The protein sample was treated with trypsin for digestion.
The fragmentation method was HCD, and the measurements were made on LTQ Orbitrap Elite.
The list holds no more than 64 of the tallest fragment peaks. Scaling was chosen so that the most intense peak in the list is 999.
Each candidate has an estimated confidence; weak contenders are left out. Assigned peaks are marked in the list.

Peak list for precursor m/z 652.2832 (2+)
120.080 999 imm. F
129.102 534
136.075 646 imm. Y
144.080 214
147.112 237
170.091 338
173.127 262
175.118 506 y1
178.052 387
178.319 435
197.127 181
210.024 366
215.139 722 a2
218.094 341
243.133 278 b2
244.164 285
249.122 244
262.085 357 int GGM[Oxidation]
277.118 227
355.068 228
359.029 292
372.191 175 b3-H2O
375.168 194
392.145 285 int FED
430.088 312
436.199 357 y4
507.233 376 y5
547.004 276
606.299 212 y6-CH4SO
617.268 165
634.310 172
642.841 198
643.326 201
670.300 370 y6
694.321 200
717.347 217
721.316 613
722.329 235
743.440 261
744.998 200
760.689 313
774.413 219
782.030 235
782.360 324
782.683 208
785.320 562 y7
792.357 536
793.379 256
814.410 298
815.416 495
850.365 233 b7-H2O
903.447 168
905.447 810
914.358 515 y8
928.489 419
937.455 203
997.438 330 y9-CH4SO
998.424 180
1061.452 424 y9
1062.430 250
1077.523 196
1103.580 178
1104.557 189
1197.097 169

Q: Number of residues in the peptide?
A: 11 amino acid residues.

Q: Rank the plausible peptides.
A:
- ELFEDYAGGM[Oxidation]R (confidence 99%)